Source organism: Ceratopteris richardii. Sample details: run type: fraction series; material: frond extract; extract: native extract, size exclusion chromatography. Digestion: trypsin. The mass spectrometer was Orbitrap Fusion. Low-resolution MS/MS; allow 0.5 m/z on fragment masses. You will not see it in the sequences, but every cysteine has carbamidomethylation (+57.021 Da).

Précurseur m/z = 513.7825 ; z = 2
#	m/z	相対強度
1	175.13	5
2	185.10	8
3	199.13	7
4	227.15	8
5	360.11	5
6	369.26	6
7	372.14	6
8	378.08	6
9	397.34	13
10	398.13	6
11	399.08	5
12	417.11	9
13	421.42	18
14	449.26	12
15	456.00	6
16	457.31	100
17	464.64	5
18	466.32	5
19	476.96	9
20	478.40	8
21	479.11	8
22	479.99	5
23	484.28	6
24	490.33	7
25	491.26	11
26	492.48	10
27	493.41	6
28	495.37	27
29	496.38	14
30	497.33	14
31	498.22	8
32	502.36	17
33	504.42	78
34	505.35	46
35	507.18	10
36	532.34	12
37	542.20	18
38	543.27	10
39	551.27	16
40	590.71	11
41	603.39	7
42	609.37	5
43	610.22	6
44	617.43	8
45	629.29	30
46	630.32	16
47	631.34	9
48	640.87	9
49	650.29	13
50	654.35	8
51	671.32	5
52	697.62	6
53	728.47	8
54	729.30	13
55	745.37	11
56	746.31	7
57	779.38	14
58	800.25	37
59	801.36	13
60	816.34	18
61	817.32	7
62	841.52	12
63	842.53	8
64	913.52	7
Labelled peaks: 175.13 (y1 +R) | 417.11 (y3 +LE) | 532.34 (y4 +D) | 745.37 (y6 +NV) | 816.34 (y7 +A) | 913.52 (y8 +P) | 457.31 (y8++) | 495.37 (b5) | 610.22 (b6 +D) | 728.47 (y6-NH3) | 478.40 (b5-NH3) | 504.42 (parent-H2O++) | 746.31 (y6 iso1) | 817.32 (y7 iso1)
What it could be: {"LPANVDLER": "firm, 99%"}
Modified residues: none | Chemical formula: C44H75N13O15 | Calculated mass: 1025.5506 Da | Error: -0.1 ppm | Matched intensity: 35% | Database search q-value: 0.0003 | Organism: Ceratopteris richardii | Measured neutral mass: 1025.550 Da | Residues the ladder does not order: N4-V5, L7-E8